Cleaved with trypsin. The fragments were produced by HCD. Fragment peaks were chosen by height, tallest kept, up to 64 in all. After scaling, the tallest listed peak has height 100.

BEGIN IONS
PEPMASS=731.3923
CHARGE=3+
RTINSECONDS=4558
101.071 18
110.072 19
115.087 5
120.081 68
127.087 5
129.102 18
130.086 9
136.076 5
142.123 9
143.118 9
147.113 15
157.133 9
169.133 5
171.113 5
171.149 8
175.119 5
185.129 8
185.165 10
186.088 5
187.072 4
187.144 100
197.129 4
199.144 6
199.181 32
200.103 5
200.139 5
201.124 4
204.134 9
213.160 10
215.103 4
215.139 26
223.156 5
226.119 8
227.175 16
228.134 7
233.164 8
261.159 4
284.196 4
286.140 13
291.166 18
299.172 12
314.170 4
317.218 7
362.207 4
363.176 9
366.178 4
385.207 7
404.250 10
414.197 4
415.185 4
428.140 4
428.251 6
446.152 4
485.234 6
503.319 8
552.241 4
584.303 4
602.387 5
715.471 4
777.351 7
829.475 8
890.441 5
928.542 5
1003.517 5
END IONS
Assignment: LIAGDSDFFANLVVDAVQAVK (90%)
Mods: none
Molecular formula: C100H158N24O31
Calculated monoisotopic mass: 2191.1525 Da
Precursor mass error: +1.2 ppm
Explained intensity: 36%
Backbone bonds with an ion: 5 of 20
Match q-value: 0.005
Neutral mass: 2191.155 Da
Order not fixed by the main ion series: A3-L12, V14-Q18, A19-V20
Assigned peaks: immonium Q 101.071, immonium F 120.081, y1-H2O+ 129.102, y1-NH3+ 130.086, y1+ 147.113, a2+ 199.181, b2+ 227.175, internal VDA 286.140, internal ANL 299.172, internal VVD 314.170, y3+ 317.218, internal VVDA 385.207, internal DAVQ 414.197, y4-NH3+ 428.251, y8+ 829.475, y9+ 928.542